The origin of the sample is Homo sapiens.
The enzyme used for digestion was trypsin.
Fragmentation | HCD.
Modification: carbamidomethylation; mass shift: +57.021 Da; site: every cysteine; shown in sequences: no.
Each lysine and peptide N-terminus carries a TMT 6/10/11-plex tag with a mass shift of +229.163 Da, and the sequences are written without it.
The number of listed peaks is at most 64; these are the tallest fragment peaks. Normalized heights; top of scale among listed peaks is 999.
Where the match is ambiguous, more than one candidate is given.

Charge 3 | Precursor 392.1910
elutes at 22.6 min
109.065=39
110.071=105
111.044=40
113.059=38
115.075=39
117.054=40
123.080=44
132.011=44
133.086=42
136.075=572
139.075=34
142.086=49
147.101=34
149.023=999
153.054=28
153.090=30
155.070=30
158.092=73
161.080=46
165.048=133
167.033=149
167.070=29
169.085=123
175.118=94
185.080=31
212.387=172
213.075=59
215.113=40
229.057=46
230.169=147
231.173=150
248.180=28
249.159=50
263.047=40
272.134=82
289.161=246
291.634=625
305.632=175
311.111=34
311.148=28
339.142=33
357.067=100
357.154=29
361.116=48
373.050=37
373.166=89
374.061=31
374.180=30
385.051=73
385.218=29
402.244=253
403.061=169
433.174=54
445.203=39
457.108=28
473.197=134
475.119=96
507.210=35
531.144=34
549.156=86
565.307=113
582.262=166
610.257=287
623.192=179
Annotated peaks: y(1) +R (175.118) | y(3) +GG (289.161) | y(4) +L (402.244) | y(5) +Y (565.307) | b(1) +Y[Phospho] (473.197) | b(2) +H (610.257) | b(2)(2+) (305.632) | y(1)-NH3 (158.092) | y(2)-NH3 (215.113) | y(3)-NH3 (272.134) | y(4)-NH3 (385.218) | a(1) (445.203) | a(2) (582.262) | imm H (110.071) | imm Y (136.075) | cleaved tag (230.169)
Rank 1: Y[Phospho]HYLGGR
Chance of being right: 99%
Modified residues: phosphorylation on Y1
Calculated mass: 1173.5535 Da
Precursor mass error: -2.0 ppm
Intensity explained: 37%
Cleavages seen: 5 of 6
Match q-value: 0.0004
Protein: NAD(P)H-hydrate epimerase (NAXE, Q8NCW5)
Organism: Homo sapiens
Observed mass: 1173.551 Da